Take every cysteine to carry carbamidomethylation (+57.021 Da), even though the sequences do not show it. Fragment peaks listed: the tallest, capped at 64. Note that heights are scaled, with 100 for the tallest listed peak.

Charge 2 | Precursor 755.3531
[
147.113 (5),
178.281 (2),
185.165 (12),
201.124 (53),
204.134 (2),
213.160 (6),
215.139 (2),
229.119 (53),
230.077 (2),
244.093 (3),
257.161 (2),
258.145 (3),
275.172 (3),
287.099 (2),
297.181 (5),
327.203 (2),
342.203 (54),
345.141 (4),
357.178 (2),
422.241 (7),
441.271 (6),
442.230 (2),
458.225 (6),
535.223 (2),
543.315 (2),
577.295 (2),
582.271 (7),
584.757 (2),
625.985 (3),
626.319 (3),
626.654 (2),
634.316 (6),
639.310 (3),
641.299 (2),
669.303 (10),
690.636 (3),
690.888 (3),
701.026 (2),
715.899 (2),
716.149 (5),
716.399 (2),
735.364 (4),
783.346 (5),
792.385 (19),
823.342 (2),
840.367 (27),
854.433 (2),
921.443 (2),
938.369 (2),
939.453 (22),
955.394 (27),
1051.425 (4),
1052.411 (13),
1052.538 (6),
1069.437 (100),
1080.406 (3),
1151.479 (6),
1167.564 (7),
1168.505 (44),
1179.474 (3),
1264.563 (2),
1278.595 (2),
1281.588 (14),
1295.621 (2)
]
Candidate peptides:
- DILVNDGNSCFQK (secure, 99%)
Modifications: only the fixed ones
Chemical formula: C63H100N18O23S
Explained intensity: 78%
Bond coverage: 11 of 12
Protein match: 5'-3' DNA helicase ZGRF1 (ZGRF1, Q86YA3)
Protein positions: 562-574
Protein's organism: Homo sapiens
Neutral mass: 1508.692 Da
Order taken from the database: D1-I2
Marked peaks:
147.113,y1
275.172,y2
422.241,y3
582.271,y4
669.303,y5
783.346,y6
840.367,y7
955.394,y8
1069.437,y9
535.223,y9(2+)
1168.505,y10
584.757,y10(2+)
1281.588,y11
641.299,y11(2+)
229.119,b2
342.203,b3
441.271,b4
257.161,y2-H2O
258.145,y2-NH3
823.342,y7-NH3
938.369,y8-NH3
1051.425,y9-H2O
1052.411,y9-NH3
1151.479,y10-NH3
1264.563,y11-NH3
201.124,a2
185.165,internal LV-CO
213.160,internal LV
230.077,internal ND
287.099,internal NDG
327.203,internal LVN
442.230,internal LVND

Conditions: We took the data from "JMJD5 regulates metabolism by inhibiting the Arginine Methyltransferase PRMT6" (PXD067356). The study covers Homo sapiens and Mus musculus. Conditions of this sample: genotype: JMJD5 wild type. Digestion: trypsin. Mass spectrometer Orbitrap Fusion Lumos, fragmentation HCD.